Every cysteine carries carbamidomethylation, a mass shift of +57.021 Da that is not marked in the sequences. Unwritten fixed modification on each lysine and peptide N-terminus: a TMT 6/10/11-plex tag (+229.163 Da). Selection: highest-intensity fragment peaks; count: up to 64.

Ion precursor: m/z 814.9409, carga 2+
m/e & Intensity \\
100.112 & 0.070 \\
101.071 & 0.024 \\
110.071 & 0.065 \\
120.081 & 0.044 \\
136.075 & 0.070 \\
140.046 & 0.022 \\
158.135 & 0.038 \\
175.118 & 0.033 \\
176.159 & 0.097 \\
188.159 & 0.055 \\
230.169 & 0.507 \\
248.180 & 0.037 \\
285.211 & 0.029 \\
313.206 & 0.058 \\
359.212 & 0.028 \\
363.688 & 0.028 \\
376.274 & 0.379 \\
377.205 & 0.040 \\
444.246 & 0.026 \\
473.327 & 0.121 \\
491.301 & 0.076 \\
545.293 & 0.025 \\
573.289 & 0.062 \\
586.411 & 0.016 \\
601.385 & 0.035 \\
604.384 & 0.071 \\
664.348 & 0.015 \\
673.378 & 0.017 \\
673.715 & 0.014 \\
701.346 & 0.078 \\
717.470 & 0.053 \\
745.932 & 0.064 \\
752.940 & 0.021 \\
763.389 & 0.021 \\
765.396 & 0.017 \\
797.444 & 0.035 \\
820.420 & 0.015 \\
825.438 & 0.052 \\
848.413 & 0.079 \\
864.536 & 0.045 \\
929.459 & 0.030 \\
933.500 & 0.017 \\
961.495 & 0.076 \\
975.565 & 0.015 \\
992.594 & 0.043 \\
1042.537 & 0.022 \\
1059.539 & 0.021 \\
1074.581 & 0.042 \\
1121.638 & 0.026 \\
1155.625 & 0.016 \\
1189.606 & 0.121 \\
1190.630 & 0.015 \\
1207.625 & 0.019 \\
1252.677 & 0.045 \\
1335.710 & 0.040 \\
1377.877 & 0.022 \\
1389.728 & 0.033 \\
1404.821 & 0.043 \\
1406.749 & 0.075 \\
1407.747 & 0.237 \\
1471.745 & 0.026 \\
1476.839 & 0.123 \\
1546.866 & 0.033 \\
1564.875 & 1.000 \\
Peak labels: 101.071 = imm Q, 120.081 = imm F, 230.169 = intact tag, 376.274 = y1, 377.205 = b1, 444.246 = b2-64, 491.301 = y2, 573.289 = b3-64, 604.384 = y3, 701.346 = b4-64, 717.470 = y4, 848.413 = b5-64, 864.536 = y5, 961.495 = b6-64, 975.565 = y6-17, 992.594 = y6, 1074.581 = b7-64, 1121.638 = y7, 1189.606 = b8-64, 1252.677 = y8
Ranked matches:
1) M[+15.9949]MEQFLLDK: almost certain, 99%
Modifications: oxidation on M1; Calculated mass: 1627.8719 Da; Error: -2.9 ppm; Share of listed intensity explained: 39%; Bonds covered: 8 of 8; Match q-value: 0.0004; Source protein: Aminopeptidase (NEMVEDRAFT_v1g102784, A7S394); Organism: Nematostella vectensis; Measured neutral mass: 1627.867 Da

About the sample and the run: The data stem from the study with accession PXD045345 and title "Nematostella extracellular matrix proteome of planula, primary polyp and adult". The sample analysed here came from Nematostella vectensis. Sample details: material: decellularized mesoglea (extracellular matrix). The digestion used trypsin. Tandem mass spectra were obtained on Q Exactive.